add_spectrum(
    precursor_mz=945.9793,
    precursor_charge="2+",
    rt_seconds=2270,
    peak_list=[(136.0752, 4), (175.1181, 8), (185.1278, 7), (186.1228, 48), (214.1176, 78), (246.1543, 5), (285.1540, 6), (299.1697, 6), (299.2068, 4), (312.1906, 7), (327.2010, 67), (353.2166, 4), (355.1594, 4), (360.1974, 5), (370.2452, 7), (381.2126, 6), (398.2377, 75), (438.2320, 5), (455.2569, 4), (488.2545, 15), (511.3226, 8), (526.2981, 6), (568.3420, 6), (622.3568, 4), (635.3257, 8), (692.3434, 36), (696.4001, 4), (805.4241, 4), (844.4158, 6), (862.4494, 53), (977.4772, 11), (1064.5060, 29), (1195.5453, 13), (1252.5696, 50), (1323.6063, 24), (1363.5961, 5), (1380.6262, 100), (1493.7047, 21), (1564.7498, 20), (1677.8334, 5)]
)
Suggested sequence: NVIAIGAGMSDGIGFGANAR
Probability correct: 99%
Mods: none | Molecular formula: C80H131N25O26S | Calculated monoisotopic mass: 1889.9418 Da | Precursor error: +1.2 ppm | Matched intensity: 94% | Bonds covered: 17 of 19 | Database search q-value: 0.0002 | Order taken from the database: N1-V2, G16-A17
Explained peaks:
175.1181	y1
185.1278	int(IA)
186.1228	a2
214.1176	b2
246.1543	y2
299.1697	int(IGAG)
299.2068	a3
327.2010	b3
360.1974	y3
370.2452	a4
381.2126	b4-NH3
398.2377	b4
488.2545	y5
511.3226	b5
568.3420	b6
622.3568	b7-NH3
635.3257	y6
692.3434	y7
696.4001	b8
805.4241	y8
862.4494	y9
977.4772	y10
1064.5060	y11
1195.5453	y12
1252.5696	y13
1323.6063	y14
1363.5961	y15-NH3
1380.6262	y15
1493.7047	y16
1564.7498	y17
1677.8334	y18

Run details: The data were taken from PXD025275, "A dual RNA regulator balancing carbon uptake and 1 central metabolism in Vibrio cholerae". Material from Vibrio cholerae O1 biovar El Tor str. N16961 was analysed. Experimental condition: material: cell lysate immunoprecipitate; genotype: wild type with SPA-tagged vcdP over-expression plasmid; treatment: anti-FLAG pull-down; medium: LB; time: mid-log phase. Peptides were produced with trypsin as the protease. Instrument and fragmentation method: Q Exactive Plus, HCD.